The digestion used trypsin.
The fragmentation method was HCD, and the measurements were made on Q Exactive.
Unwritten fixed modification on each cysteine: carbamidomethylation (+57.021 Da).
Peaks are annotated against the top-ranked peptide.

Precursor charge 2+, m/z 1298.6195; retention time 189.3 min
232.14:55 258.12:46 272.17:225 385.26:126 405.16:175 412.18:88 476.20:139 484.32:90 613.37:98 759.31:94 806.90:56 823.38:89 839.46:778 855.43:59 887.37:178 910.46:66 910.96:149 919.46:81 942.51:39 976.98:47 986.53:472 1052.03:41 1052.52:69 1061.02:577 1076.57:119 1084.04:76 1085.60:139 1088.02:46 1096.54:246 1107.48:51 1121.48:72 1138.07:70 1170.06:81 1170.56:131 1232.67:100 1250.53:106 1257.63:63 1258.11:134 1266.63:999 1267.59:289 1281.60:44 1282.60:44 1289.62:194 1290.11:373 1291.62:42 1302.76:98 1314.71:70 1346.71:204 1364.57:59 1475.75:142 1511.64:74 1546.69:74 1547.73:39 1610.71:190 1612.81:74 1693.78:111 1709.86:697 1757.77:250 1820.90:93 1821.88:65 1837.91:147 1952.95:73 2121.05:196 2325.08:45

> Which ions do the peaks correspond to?
y(2) +PR 272.17 | y(3) +L 385.26 | y(4) +V 484.32 | y(5) +E 613.37 | y(7) +PE 839.46 | y(8) +F 986.53 | y(9) +V 1085.60 | y(10) +F 1232.67 | y(11) +N 1346.71 | y(12) +E 1475.75 | y(13) +H 1612.81 | y(13)^2 806.90 | y(14) +P 1709.86 | y(14)^2 855.43 | y(15) +Q 1837.91 | y(15)^2 919.46 | y(16) +D 1952.95 | y(16)^2 976.98 | y(18) +PA 2121.05 | y(18)^2 1061.02 | y(19)^2 +A 1096.54 | y(20)^2 +M(ox) 1170.06 | b(2) +AW 258.12 | b(3) +M(ox) 405.16 | b(4) +A 476.20 | b(7) +PAD 759.31 | b(8) +Q 887.37 | b(10) +PH 1121.48 | b(11) +E 1250.53 | b(12) +N 1364.57 | b(13) +F 1511.64 | b(14) +V 1610.71 | b(15) +F 1757.77 | b(20) 2325.08 | y(15)-NH3 1820.90 | y(15)-H2O^2 910.46 | y(15)-NH3^2 910.96 | y(18)-H2O^2 1052.03 | y(18)-NH3^2 1052.52 | y(19)-NH3^2 1088.02 | b(8)-CH4SO 823.38 | b(15)-CH4SO 1693.78 | prec-CH4SO^2 1266.63 | prec-H2O^2 1289.62 | prec-NH3^2 1290.11 | int PADQ 412.18 | y(20)^2 isotope 1170.56

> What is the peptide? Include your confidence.
- AWM(ox)APADQPHENFVFPEEVLPR, very strong

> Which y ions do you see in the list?
y2, y3, y4, y5, y7, y8, y9, y10, y11, y12, y13, y14, y15, y16, y18, y19 and y20.

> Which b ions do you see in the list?
b2, b3, b4, b7, b8, b10, b11, b12, b13, b14, b15 and b20.

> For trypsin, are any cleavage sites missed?
The peptide contains none.

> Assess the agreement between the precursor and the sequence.
Expected m/z 1298.6181; deviation +1.1 ppm.